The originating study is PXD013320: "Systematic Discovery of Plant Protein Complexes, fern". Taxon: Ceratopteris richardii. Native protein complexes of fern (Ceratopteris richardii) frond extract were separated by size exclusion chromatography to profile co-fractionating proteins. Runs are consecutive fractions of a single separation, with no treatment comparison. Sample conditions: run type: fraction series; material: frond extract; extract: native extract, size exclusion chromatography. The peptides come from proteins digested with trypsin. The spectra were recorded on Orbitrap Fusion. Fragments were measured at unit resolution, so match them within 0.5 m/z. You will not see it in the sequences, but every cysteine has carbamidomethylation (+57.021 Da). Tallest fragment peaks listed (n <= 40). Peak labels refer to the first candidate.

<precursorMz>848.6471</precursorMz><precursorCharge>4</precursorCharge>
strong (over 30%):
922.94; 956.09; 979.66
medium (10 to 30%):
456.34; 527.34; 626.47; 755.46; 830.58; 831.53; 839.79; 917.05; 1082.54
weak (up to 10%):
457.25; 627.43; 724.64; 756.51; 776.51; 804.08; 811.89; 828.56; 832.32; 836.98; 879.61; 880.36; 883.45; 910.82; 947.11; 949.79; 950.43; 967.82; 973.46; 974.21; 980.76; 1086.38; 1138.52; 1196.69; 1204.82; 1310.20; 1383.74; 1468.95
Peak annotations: {"y4": 456.34, "y5 +A": 527.34, "y6 +V": 626.47, "y7 +E": 755.46, "y9 +GA": 883.45, "b22(2+)": 1204.82, "b23(3+) +T": 836.98, "b26(2+) +GAE": 1383.74, "b26(3+)": 922.94, "b27(3+) +V": 956.09, "b28(3+) +A": 979.66, "b25-18(2+)": 1310.20, "b26-18(3+) or b26-17(3+)": 917.05, "y4 isotope": 457.25, "y6 isotope": 627.43, "y7 isotope": 756.51}
Putative peptide: EPLEHASNEEAEESKPGAEEEDTGAEVAPIVK [90%]
Modifications: none
Elemental formula: C142H223N37O59
Mass error: +0.2 ppm
Backbone bonds with an ion: 6 of 31
Order not shown by the fragments: E1-D22, G24-A25, P29-K32